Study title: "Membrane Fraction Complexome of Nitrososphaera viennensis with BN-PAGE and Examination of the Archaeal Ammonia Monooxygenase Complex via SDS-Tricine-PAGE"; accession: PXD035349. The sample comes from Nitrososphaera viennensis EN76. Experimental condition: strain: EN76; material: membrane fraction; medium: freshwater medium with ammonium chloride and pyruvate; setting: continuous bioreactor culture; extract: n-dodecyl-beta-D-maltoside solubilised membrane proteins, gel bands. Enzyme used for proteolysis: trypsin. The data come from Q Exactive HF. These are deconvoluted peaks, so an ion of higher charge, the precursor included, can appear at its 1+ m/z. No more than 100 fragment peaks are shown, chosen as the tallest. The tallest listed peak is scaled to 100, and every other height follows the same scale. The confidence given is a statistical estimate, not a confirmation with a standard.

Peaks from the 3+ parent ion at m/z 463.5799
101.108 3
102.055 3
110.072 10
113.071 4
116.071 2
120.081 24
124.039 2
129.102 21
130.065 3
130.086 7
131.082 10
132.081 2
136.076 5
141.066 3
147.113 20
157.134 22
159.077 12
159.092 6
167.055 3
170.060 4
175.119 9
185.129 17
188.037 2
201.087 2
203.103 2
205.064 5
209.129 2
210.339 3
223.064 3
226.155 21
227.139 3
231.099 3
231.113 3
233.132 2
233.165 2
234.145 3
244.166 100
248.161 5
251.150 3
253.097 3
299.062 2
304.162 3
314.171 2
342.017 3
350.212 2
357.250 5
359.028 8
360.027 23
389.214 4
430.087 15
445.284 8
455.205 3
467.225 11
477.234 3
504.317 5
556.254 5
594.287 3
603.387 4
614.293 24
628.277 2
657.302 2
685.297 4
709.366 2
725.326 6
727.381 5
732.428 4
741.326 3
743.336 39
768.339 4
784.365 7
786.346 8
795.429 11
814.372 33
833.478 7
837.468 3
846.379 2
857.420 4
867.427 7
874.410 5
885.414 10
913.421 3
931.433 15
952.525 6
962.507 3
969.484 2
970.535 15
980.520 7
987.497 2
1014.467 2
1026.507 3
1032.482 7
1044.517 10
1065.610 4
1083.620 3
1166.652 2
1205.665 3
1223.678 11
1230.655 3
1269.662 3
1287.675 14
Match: TGM(+15.99)LHTEVFIPK (99%)
Modified residues: oxidation on M3 | Elemental formula: C63H101N15O18S | Monoisotopic mass: 1387.7170 Da | Share of listed intensity explained: 49% | Bond coverage: 11 of 11 | Measured neutral mass: 1387.718 Da | Residues the ladder does not order: none
Assignments:
147.113  y1
244.166  y2
357.250  y3
504.317  y4
603.387  y5
732.428  y6
833.478  y7
970.535  y8
1083.620  y9
1230.655  y10
1287.675  y11
159.077  b2
556.254  b5
657.302  b6
786.346  b7
885.414  b8
1032.482  b9
129.102  y1-18
130.086  y1-17
226.155  y2-18
227.139  y2-17
952.525  y8-18
1065.610  y9-18
1166.652  y10-64
1223.678  y11-64
1269.662  y11-18
141.066  b2-18
768.339  b7-18
1014.467  b9-18
131.082  a2
857.420  a8
455.205  internal-GM(+15.99)LH
467.225  internal-HTEV
477.234  internal-TEVF
101.108  imm K
102.055  imm E
110.072  imm H
120.081  imm F